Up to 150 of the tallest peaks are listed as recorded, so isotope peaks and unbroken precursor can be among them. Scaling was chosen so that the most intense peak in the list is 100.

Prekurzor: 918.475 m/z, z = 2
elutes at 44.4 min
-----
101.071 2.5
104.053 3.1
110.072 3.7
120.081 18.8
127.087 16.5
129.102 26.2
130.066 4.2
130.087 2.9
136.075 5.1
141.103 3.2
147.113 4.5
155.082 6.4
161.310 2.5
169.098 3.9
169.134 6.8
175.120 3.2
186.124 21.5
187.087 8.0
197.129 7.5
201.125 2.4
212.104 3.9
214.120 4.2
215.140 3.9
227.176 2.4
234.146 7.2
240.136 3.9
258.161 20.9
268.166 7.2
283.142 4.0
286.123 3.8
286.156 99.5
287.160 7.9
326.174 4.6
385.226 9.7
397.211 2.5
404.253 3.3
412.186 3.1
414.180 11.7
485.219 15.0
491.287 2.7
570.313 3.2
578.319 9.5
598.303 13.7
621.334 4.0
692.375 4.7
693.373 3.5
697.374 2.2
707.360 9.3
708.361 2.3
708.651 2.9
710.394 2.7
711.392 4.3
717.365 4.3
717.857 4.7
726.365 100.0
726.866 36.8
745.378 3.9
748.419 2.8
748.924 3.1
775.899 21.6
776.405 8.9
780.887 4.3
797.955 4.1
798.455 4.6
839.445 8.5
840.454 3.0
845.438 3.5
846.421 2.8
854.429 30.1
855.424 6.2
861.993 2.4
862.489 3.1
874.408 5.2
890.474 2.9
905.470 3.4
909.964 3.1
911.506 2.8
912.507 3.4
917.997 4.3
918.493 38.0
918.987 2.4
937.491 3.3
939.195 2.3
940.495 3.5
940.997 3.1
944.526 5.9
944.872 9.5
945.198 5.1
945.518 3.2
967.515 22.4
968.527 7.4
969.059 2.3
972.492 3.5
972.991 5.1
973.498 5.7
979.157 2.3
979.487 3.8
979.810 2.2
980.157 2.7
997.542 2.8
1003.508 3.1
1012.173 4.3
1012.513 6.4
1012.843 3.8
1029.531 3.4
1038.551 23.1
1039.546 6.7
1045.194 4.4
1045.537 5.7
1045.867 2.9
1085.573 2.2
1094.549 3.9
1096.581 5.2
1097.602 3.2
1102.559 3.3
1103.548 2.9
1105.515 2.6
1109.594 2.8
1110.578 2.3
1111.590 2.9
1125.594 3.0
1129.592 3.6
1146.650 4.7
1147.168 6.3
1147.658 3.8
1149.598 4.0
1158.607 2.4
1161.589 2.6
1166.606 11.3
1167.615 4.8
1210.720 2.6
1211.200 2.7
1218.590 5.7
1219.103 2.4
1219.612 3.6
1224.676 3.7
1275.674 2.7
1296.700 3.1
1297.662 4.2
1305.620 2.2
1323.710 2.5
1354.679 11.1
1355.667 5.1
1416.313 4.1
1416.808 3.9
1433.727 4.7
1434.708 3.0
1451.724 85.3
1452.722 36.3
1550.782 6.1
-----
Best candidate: VWVPGMQAIFESSGLSK [99%]
Chemical formula: C84H130N20O24S; Theoretical neutral mass: 1834.9288 Da; Intensity explained: 63%; Backbone bonds with an ion: 14 of 16; Source protein: GH3 auxin-responsive promoter (MMP0458, Q6M015); Neutral mass: 1834.935 Da; Residues whose order the peaks leave open: V1-W2, G14-L15
Matched peaks:
| m/z | ion |
|---|---|
| 101.071 | immonium Q |
| 104.053 | immonium M |
| 120.081 | immonium F |
| 127.087 | int. PG-CO |
| 129.102 | y1-H2O |
| 130.087 | y1-NH3 |
| 147.113 | y1 |
| 155.082 | int. PG |
| 169.134 | int. VP-CO |
| 197.129 | int. VP |
| 201.125 | int. LS |
| 234.146 | y2 |
| 258.161 | a2 |
| 286.123 | int. PGM |
| 286.156 | b2 |
| 287.160 | b2 isotope |
| 385.226 | b3 |
| 404.253 | y4 |
| 414.180 | int. PGMQ |
| 485.219 | int. PGMQA |
| 491.287 | y5 |
| 578.319 | y6 |
| 598.303 | int. PGMQAI |
| 707.360 | y7 |
| 708.361 | y7 isotope |
| 717.365 | y14-H2O 2+ |
| 717.857 | y14-NH3 2+ |
| 726.365 | y14 2+ |
| 726.866 | y14 2+ isotope |
| 775.899 | y15 2+ |
| 776.405 | y15 2+ isotope |
| 854.429 | y8 |
| 909.964 | precursor-NH3 2+ |
| 967.515 | y9 |
| 968.527 | y9 isotope |
| 1038.551 | y10 |
| 1039.546 | y10 isotope |
| 1129.592 | b10 |
| 1166.606 | y11 |
| 1167.615 | y11 isotope |
| 1297.662 | y12 |
| 1354.679 | y13 |
| 1433.727 | y14-H2O |
| 1434.708 | y14-NH3 |
| 1451.724 | y14 |
| 1452.722 | y14 isotope |
| 1550.782 | y15 |

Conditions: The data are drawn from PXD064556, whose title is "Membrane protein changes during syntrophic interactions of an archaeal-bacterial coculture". Organisms in this study: Nitratidesulfovibrio vulgaris str. Hildenborough and Methanococcus maripaludis S2. Sample conditions: treatment: monoculture; material: whole cells; medium: CCMA medium, anaerobic, 37 °C; time: stationary phase. Enzymatic digestion was performed using trypsin. Note that the data were acquired on Orbitrap Exploris 480 with HCD fragmentation.